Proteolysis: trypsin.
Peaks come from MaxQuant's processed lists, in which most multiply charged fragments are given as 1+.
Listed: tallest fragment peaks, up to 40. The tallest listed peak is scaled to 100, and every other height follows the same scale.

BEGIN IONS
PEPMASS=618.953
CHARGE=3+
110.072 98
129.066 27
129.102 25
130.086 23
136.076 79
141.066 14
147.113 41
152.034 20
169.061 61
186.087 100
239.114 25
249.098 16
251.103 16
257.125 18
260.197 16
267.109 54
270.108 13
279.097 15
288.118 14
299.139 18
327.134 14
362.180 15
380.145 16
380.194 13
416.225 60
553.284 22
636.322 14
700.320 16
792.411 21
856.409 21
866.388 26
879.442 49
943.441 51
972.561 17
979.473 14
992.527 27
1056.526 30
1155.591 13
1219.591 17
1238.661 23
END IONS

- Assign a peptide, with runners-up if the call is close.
  GQATDYYLSGVM[Oxidation]HPSGR
Confidence: confident, 99%

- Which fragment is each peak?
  {"y4": 416.225, "y5": 553.284, "y6": 700.320, "y8": 856.409, "y9": 943.441, "y10": 1056.526, "y11": 1219.591, "b2": 186.087, "b3": 257.125, "y6-CH4SO": 636.322, "y8-CH4SO": 792.411, "y9-CH4SO": 879.442, "y10-CH4SO": 992.527, "y11-CH4SO": 1155.591, "b2-NH3": 169.061, "b3-H2O": 239.114, "int DY-CO": 251.103, "int ATD-H2O": 270.108, "int DY": 279.097, "int ATD": 288.118, "int YY-CO": 299.139, "int YY": 327.134, "int TDY": 380.145, "H immonium": 110.072, "Y immonium": 136.076}

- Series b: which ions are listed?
  b2 and b3.

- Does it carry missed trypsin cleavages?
  None.

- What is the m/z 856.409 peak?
  The ion observed at m/z 856.409 is y8. It represents the last 8 residues (GVMHPSGR), charge 1+.